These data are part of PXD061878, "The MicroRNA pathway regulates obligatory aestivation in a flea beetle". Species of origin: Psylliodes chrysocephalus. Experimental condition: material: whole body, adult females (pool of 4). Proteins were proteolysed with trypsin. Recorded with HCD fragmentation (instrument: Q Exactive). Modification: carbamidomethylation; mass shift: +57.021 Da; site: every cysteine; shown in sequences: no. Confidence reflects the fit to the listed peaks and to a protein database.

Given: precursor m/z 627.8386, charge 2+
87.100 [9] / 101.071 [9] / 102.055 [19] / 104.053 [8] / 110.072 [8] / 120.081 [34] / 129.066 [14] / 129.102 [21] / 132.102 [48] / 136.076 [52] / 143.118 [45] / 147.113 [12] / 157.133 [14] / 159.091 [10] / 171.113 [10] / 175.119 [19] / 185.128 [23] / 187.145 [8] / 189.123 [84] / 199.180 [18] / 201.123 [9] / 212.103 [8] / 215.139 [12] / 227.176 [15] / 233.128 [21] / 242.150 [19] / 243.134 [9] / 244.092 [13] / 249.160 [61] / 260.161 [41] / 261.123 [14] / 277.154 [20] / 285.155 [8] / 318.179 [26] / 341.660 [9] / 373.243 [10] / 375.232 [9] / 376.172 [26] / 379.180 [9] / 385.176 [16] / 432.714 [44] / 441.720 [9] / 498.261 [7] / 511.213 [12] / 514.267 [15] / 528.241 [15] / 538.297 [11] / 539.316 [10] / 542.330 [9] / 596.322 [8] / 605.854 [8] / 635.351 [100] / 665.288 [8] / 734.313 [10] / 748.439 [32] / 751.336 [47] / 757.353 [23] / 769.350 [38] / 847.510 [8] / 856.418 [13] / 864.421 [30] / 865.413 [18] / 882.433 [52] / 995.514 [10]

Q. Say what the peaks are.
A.
| m/z | ion |
|---|---|
| 132.102 | y1+ +L |
| 189.123 | y2+ +G |
| 260.161 | y3+ +A |
| 373.243 | y4+ +L |
| 285.155 | b3+ +QGV |
| 528.241 | b5+ +EN |
| 769.350 | b8+ +PGS |
| 882.433 | b9+ +I |
| 995.514 | b10+ +L |
| 171.113 | y2-H2O+ |
| 242.150 | y3-H2O+ |
| 511.213 | b5-NH3+ |
| 665.288 | b7-NH3+ |
| 751.336 | b8-H2O+ |
| 864.421 | b9-H2O+ |
| 865.413 | b9-NH3+ |
| 101.071 | a1+ |
| 539.316 | int(PGSILA) |
| 102.055 | Imm-E |

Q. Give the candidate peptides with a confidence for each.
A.
1. QGVENPGSILAGL, 0.99
Probably mixed in: YIPYGPVNEVLPYLSR/3 at m/z 627.34, with y1+ 175.119, b2+ 277.154, y3+ 375.232, y4+ 538.297, y5+ 635.351, y6+ 748.439